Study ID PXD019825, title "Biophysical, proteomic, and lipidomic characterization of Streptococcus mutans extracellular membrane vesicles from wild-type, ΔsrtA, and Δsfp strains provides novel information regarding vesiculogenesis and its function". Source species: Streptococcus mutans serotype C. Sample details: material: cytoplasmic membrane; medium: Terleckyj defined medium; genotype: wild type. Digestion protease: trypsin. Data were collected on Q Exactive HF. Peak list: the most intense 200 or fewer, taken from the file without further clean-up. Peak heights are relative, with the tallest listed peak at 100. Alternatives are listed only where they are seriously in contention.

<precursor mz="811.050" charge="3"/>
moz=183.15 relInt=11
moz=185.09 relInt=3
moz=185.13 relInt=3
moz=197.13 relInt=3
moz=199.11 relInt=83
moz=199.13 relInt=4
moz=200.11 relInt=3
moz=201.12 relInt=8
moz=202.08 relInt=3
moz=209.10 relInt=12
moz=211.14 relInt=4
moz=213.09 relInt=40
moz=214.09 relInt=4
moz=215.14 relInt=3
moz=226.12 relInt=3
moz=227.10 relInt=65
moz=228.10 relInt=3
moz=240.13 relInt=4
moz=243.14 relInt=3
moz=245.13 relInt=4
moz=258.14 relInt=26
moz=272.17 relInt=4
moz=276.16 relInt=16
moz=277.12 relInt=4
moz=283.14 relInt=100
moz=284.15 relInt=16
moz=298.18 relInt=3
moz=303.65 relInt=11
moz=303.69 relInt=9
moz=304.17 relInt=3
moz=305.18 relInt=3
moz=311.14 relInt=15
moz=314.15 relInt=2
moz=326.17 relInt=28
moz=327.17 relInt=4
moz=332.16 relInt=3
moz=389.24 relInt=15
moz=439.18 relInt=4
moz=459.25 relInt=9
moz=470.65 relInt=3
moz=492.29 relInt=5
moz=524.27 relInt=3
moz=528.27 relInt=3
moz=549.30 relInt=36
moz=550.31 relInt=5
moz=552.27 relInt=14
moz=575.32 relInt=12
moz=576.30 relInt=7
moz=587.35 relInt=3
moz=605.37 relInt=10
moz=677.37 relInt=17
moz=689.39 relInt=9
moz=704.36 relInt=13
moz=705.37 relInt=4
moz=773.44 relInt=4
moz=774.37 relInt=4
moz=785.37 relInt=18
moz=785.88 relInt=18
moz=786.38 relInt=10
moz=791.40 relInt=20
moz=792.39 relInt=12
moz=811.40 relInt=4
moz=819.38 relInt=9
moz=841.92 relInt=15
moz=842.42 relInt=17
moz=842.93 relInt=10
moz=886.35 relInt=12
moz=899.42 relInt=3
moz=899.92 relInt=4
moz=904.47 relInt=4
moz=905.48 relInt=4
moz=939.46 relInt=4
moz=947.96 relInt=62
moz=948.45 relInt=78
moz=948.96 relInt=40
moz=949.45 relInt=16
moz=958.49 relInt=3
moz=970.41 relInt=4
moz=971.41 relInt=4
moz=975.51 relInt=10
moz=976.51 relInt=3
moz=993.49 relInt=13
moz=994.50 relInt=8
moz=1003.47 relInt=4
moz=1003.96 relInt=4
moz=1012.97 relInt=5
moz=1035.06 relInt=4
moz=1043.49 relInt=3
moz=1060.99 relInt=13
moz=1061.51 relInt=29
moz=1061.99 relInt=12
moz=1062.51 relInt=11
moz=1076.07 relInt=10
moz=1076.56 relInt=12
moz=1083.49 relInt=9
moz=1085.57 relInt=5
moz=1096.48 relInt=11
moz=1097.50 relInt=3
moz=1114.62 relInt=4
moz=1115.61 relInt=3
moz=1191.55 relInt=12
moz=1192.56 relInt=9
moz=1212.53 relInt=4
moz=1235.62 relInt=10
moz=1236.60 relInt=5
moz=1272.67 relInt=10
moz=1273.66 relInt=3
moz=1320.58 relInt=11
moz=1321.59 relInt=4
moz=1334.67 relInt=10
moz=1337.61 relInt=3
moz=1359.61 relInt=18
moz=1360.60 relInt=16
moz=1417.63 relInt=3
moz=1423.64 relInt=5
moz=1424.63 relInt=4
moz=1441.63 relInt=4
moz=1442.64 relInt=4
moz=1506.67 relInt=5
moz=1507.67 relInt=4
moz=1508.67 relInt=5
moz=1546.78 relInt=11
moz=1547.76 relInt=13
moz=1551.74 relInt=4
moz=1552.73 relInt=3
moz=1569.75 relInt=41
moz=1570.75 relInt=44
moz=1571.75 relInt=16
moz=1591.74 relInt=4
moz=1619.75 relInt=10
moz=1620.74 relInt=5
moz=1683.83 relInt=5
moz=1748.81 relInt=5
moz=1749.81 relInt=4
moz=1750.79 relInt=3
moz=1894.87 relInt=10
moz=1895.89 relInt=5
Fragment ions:
y2-H2O+ 258.14
y2+ 276.16
a2+ 283.14
a2+ 13C 284.15
b2+ 311.14
internal-PDL 326.17
internal-PDL 13C 327.17
y3+ 389.24
internal-PEPD 439.18
internal-PEPDL 552.27
y4+ 575.32
y5+ 704.36
y5+ 13C 705.37
y12++ 785.37
y12++ 13C 785.88
y12++ 13C2 786.38
y6+ 819.38
y13++ 841.92
y13++ 13C 842.42
y14++ 899.42
y14++ 13C 899.92
y15-NH3++ 939.46
y15++ 947.96
y7+ 970.41
y7+ 13C 971.41
y16-H2O++ 1003.47
y16-NH3++ 1003.96
y17++ 1060.99
y8+ 1083.49
y9+ 1212.53
y10+ 1359.61
y10+ 13C 1360.60
y12-H2O+ 1551.74
y12-H2O+ 13C 1552.73
y12+ 1569.75
y12+ 13C 1570.75
y12+ 13C2 1571.75
y15+ 1894.87
y15+ 13C 1895.89
Likeliest peptide: YFPEPDLPIFEIEDEWIEK, carrying a sodium ion in place of a proton (+21.982 Da) at an undetermined site
Conf.: highly likely
Also possible: n/a
From protein: Aspartyl/glutamyl-tRNA(Asn/Gln) amidotransferase subunit B (gatB, Q8DSG6)
Protein positions: 271-289
Measured neutral mass: 2430.128 Da